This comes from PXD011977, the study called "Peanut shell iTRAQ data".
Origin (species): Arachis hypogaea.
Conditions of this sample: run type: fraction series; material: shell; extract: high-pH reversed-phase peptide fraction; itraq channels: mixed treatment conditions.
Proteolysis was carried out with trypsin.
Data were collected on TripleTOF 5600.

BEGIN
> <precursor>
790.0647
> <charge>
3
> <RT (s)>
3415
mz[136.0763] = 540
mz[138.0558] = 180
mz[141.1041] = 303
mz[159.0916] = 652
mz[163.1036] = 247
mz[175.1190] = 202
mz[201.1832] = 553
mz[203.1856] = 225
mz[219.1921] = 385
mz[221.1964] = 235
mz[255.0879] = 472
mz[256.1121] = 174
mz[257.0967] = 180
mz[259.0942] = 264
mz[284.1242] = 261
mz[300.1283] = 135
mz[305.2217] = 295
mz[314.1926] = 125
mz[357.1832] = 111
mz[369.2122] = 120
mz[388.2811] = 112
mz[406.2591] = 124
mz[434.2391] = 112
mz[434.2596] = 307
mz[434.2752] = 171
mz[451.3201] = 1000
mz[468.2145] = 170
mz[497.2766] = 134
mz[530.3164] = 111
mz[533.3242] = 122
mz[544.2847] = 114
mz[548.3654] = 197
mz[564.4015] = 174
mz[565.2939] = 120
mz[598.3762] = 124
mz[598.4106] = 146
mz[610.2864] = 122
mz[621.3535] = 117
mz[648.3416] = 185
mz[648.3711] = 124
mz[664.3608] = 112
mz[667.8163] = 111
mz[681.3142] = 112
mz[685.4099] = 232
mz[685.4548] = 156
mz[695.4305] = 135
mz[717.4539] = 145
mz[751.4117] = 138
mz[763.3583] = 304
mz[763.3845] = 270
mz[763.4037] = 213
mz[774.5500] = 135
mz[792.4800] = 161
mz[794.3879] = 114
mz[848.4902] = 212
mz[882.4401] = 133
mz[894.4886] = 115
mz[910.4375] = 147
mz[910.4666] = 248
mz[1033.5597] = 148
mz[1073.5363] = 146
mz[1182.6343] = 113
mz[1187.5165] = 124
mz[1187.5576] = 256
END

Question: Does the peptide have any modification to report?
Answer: Yes: an iTRAQ 8-plex tag on the N-terminus and an iTRAQ 8-plex tag on K13.

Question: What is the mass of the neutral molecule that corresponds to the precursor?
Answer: 2367.172 Da, calculated as (m/z − 1.00728) × 3.

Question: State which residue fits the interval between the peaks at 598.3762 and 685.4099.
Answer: The match is serine (S): gap 87.0337, residue mass 87.0320.

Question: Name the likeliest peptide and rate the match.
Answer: (itraq8)-EVDDFYNFWYSFK(itraq8)
Estimated confidence: 99%
Alternative assignments: n/a

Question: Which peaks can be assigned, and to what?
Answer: 451.32 y1, 159.09 immonium W, 136.08 immonium Y, 434.26 b1, 763.38 b4, 1187.56 b7, 685.41 y3, 848.49 y4, 648.34 b3, 910.44 b5, 406.26 a1, 598.38 y2, 533.32 b2, 794.39 y9-H2O++

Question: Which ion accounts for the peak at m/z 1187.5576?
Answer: m/z 1187.5576 = b7; the first 7 residues (EVDDFYN), charge 1+.